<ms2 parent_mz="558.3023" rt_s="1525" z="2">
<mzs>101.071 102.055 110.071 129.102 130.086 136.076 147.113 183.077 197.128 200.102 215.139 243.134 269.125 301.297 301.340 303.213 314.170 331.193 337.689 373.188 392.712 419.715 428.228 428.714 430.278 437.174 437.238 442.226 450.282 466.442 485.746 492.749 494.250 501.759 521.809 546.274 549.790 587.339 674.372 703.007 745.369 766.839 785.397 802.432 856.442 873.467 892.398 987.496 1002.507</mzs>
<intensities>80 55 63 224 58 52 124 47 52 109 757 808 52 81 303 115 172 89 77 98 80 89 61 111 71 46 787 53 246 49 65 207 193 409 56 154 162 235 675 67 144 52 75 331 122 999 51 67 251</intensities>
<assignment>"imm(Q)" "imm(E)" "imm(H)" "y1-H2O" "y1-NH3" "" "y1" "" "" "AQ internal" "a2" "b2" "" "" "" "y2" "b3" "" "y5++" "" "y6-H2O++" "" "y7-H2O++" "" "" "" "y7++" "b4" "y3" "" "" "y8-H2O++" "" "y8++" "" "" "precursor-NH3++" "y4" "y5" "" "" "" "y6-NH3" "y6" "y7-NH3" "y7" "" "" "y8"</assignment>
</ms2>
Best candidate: LEAQSHFRK
Confidence in the match: 0.99
Also possible: none
Modifications: none; Molecular formula: C49H78N16O14; Matched intensity: 79%; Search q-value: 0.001; Protein: Spectrin alpha chain, non-erythrocytic 1 (Sptan1, P16546); Species: Mus musculus; Observed mass: 1114.590 Da; Cleavage: one end was not made by the enzyme

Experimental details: The analysed material came from Mus musculus. The sample: strain: C57BL/10J; extract: SDS lysate, MED FASP LysC and trypsin digest. Cleavage enzyme: trypsin. The spectra come from Q Exactive HF, and fragmentation was by HCD.